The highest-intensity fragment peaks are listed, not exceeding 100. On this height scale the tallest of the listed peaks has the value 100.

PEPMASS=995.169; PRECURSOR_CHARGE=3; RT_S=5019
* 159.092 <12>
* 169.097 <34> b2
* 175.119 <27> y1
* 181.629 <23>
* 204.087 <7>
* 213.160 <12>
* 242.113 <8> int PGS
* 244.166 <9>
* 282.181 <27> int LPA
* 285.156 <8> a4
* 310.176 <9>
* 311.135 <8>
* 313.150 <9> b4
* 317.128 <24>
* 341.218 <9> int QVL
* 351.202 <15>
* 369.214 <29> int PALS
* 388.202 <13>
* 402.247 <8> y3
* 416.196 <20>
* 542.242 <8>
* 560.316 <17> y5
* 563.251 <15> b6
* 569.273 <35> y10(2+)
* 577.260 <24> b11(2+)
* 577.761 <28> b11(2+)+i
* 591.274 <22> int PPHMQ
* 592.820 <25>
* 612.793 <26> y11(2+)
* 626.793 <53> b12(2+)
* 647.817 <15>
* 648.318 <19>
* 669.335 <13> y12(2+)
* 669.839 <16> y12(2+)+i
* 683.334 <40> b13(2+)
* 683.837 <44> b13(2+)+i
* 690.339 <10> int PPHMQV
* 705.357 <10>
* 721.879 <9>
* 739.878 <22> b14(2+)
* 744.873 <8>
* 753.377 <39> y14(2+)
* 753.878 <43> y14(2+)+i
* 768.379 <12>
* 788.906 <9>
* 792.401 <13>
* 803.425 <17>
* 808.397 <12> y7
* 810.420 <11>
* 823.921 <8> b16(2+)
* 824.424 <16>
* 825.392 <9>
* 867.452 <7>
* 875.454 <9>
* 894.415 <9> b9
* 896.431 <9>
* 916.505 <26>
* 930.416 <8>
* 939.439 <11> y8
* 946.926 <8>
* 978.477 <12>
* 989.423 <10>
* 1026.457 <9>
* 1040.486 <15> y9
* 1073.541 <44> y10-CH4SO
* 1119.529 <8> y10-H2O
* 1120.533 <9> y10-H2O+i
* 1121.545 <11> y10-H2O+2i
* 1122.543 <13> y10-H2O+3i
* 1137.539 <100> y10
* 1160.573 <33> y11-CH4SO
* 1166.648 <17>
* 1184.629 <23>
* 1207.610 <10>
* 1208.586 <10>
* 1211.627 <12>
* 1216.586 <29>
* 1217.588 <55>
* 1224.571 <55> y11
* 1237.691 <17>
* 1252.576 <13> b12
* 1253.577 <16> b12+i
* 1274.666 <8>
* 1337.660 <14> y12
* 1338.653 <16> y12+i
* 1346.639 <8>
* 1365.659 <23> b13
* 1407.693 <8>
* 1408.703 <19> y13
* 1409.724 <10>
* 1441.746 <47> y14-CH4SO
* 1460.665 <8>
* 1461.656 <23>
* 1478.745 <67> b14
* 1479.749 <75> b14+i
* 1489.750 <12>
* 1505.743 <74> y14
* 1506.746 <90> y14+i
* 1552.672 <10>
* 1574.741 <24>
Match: APGSSYPPHMQVLLPALSPTMTM[Oxidation]GTVQR [50%] or APGSSYPPHMQVLLPALSPTM[Oxidation]TMGTVQR [45%]
Same sequence; the site is what is uncertain.
Source protein: Acetyltransferase component of pyruvate dehydrogenase complex (Dlat, G3H2H5); Residues: 212-239; Taxon: Cricetulus griseus; Neutral mass: 2982.485 Da

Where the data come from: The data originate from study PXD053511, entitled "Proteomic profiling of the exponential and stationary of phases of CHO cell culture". Origin (species): Cricetulus griseus. Recorded for this sample: strain: CHO-K1GS (non-antibody producing); material: cell pellet; medium: CD FortiCHO with 4 mM L-glutamine; treatment: cycloheximide before harvest; dose: 100 µg/ml for 5 min; time: 96 h (exponential phase). Digestion enzyme: trypsin. Setup: Orbitrap Eclipse, HCD.